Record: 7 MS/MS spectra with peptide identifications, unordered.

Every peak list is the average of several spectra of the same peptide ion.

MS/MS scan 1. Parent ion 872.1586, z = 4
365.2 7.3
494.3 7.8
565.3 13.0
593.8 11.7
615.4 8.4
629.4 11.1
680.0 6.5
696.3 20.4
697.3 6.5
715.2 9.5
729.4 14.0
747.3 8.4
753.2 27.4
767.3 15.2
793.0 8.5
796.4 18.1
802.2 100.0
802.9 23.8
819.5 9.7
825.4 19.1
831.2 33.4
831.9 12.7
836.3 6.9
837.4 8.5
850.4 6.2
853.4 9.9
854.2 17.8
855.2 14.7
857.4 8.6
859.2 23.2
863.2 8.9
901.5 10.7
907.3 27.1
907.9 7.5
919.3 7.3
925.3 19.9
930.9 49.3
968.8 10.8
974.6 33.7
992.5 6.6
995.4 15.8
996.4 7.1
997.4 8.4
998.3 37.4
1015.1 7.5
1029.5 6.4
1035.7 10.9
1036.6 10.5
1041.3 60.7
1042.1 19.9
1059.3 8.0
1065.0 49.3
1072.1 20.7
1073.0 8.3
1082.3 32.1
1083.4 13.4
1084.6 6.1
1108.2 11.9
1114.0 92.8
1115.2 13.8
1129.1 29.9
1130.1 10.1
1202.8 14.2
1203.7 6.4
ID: AKDEADEKDAIATVNKQEDANFSNNAMAEAFK (confidence 0.99)
Theoretical neutral mass: 3484.6053 Da
Bonds covered: 15 of 31
Organism: Escherichia coli
Order not shown by the fragments: A1-I11, N15-K16, Q17-A20, A30-F31
Fragment annotation: 802.2 = b22+++ | 1114.0 = b31+++ | 1041.3 = b29+++ | 930.9 = b26+++ | 998.3 = b28+++ | 974.6 = b27+++ | 831.2 = b23+++ | 1082.3 = y10 | 1129.1 = b21++ | 753.2 = b21+++ | 907.3 = b25+++ | 1072.1 = b20++ | 696.3 = y6 | 995.4 = y9 | 767.3 = y7 | 1202.8 = b22++ | 729.4 = b14++ | 1083.4 = y10 M+1 | 565.3 = y5 | 593.8 = b11++ | 629.4 = b12++ | 715.2 = b20+++ | 615.4 = y11++ | 494.3 = y4 | 365.2 = y3 | 996.4 = y9 M+1 | 697.3 = y6 M+1 | 680.0 = b13++ | 850.4 = b16++

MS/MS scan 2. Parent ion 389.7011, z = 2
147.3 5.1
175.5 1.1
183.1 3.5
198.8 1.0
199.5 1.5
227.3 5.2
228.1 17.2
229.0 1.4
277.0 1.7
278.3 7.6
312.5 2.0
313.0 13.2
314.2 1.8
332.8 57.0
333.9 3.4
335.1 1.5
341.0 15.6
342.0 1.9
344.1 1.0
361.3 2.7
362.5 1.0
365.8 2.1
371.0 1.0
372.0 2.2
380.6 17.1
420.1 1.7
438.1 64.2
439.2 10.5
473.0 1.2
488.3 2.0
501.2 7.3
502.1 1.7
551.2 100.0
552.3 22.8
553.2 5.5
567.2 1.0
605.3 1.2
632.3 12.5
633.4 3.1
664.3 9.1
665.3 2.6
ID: GGLLC[Carbamidomethyl]MK (confidence 0.99)
Theoretical neutral mass: 777.3877 Da
Bonds covered: 6 of 6
Organism: Escherichia coli
Order not shown by the fragments: none
Fragment annotation: 551.2 = y4 | 438.1 = y3 | 332.8 = y5++ | 552.3 = y4 M+1 | 228.1 = b3 | 380.6 = prec-H2O++ | 632.3 = b6 | 439.2 = y3 M+1 | 664.3 = y5 | 278.3 = y2 | 501.2 = b5 | 633.4 = b6 M+1 | 361.3 = y6++ | 665.3 = y5 M+1 | 502.1 = b5 M+1

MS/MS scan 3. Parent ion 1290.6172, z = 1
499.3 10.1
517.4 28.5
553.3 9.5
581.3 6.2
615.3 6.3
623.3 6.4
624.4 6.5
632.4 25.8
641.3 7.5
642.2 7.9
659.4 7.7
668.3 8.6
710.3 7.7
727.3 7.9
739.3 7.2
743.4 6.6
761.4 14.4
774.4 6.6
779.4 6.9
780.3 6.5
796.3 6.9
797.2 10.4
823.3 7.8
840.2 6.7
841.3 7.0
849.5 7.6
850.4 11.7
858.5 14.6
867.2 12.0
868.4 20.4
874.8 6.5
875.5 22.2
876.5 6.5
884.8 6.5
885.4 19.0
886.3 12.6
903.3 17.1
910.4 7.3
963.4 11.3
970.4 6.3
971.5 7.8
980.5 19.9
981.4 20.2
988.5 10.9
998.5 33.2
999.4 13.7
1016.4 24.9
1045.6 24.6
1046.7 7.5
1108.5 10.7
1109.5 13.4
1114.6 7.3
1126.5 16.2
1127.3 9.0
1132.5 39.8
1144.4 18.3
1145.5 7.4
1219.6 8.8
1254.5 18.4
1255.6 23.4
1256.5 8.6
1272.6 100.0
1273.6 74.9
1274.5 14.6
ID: ASSGLNEDEIQK (confidence 0.99)
Theoretical neutral mass: 1289.6099 Da
Bonds covered: 9 of 11
Organism: Escherichia coli
Order not shown by the fragments: G4-N6
Fragment annotation: 1272.6 = prec-H2O | 1132.5 = y10 | 998.5 = b10-H2O | 517.4 = y4 | 632.4 = y5 | 1016.4 = b10 | 1045.6 = y9 | 875.5 = y7 or a9 | 885.4 = b9-H2O | 1144.4 = b11 | 903.3 = b9 | 1126.5 = b11-H2O | 761.4 = y6 | 999.4 = b10-H2O M+1 | 886.3 = b9-H2O M+1 | 988.5 = y8 or a10 | 499.3 = y4-H2O | 1127.3 = b11-H2O M+1 | 1219.6 = y11 | 641.3 = b7-H2O | 1046.7 = y9 M+1 | 1145.5 = b11 M+1

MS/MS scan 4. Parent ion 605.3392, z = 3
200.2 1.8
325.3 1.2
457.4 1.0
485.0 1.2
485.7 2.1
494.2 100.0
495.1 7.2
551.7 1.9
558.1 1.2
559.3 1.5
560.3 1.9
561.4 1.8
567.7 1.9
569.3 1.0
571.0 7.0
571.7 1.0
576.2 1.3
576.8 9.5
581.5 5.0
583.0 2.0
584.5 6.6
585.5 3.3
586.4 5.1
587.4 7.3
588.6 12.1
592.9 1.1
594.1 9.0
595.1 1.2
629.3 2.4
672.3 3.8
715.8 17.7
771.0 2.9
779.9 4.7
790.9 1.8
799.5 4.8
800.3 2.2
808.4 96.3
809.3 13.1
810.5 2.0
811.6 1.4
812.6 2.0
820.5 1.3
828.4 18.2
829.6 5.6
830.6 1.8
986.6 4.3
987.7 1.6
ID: AKGQSLQDPFLNALRR (confidence 0.99)
Theoretical neutral mass: 1812.9959 Da
Bonds covered: 5 of 15
Organism: Escherichia coli
Order not shown by the fragments: A1-K2, S5-D8, P9-L11, N12-R16
Fragment annotation: 494.2 = y8++ | 808.4 = y14++ | 828.4 = b8 | 715.8 = y12++ | 584.5 = b11-H2O++ | 829.6 = b8 M+1 | 779.9 = y13++ | 986.6 = y8 | 629.3 = y5 | 987.7 = y8 M+1

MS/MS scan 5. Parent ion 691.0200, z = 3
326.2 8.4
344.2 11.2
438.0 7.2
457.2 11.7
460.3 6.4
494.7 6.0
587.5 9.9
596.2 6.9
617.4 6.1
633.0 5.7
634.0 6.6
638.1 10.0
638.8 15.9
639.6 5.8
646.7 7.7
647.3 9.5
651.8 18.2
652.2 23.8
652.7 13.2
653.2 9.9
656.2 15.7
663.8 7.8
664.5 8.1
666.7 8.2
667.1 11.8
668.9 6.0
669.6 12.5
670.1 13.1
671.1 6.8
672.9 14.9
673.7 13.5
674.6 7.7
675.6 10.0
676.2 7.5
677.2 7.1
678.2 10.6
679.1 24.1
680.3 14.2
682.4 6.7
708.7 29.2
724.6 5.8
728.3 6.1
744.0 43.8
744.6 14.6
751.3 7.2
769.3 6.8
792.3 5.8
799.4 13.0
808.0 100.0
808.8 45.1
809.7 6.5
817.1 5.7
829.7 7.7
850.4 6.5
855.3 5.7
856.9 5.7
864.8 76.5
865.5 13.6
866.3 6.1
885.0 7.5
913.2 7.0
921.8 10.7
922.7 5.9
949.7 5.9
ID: [Acetyl]-DWLQAIESVIREEGVER (confidence 0.99)
Theoretical neutral mass: 2070.0382 Da
Bonds covered: 8 of 16
Organism: Escherichia coli
Order not shown by the fragments: S8-E13, G14-R17
Fragment annotation: 808.0 = y14++ | 864.8 = y15++ | 744.0 = y13++ | 708.7 = y12++ | 652.2 = y11++ | 638.8 = y16+++ | 656.2 = b5 | 457.2 = b3 | 344.2 = b2 | 587.5 = y10++ | 326.2 = b2-H2O | 769.3 = b6 | 460.3 = y4

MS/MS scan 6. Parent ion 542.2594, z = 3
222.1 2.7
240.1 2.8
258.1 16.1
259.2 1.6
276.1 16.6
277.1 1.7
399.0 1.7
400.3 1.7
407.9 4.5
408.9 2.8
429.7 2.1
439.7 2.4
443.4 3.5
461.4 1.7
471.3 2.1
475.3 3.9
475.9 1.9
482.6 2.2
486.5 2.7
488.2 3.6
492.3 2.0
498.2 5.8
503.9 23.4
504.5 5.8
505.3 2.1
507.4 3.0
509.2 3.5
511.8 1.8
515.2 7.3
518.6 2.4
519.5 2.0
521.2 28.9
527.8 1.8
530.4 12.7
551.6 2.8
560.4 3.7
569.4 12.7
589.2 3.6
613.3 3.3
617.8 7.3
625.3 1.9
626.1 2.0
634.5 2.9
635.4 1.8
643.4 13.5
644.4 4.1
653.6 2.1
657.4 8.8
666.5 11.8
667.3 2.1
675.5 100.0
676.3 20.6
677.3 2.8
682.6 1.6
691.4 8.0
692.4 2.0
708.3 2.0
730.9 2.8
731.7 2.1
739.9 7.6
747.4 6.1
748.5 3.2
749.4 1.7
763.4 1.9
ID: DKRPFSM[Oxidation]ASTPDEK (confidence 0.99)
Theoretical neutral mass: 1623.7563 Da
Bonds covered: 10 of 13
Organism: Escherichia coli
Order not shown by the fragments: P4-M7
Fragment annotation: 675.5 = b12++ | 503.9 = y13+++ | 676.3 = y6 | 276.1 = y2 | 258.1 = y2-H2O | 569.4 = b10++ | 666.5 = b12-H2O++ | 691.4 = y12++ | 739.9 = b13++ | 617.8 = b11++ | 747.4 = y7 | 475.3 = b8++ | 488.2 = y4 | 589.2 = y5 | 613.3 = y11++ | 748.5 = y7 M+1 | 677.3 = y6 M+1

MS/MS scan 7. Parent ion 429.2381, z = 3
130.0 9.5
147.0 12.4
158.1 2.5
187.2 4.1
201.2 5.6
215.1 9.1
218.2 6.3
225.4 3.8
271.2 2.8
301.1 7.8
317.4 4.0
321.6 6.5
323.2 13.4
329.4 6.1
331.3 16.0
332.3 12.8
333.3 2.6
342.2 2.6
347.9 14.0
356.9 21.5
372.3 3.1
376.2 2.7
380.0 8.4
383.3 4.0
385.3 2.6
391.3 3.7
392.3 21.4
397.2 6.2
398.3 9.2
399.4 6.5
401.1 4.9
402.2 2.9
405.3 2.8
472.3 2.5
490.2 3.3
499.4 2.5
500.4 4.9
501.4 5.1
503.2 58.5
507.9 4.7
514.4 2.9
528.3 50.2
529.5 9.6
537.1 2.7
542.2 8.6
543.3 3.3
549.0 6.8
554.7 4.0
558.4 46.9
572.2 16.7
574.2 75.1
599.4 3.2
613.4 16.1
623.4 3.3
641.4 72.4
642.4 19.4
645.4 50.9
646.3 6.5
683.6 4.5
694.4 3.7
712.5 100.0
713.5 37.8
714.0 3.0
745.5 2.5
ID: GLDIELAAGDLAK (confidence 0.99)
Theoretical neutral mass: 1284.6925 Da
Bonds covered: 8 of 12
Organism: Escherichia coli
Order not shown by the fragments: G1-L2, D3-E5, G9-D10
Fragment annotation: 712.5 = b7 | 574.2 = y6 | 641.4 = b6 | 503.2 = y5 | 645.4 = y7 | 528.3 = b5 | 558.4 = y11++ | 713.5 = b7 M+1 | 356.9 = b7++ | 392.3 = b8++ | 642.4 = b6 M+1 | 331.3 = y3 | 347.9 = b7-H2O++ | 323.2 = y7++ | 147.0 = y1 | 130.0 = y1-NH3 | 380.0 = y8++ | 646.3 = y7 M+1 | 218.2 = y2

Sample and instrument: The analysed material came from Escherichia coli. Frag. method: CID. MS2 resolution: low (0.5 m/z tolerance).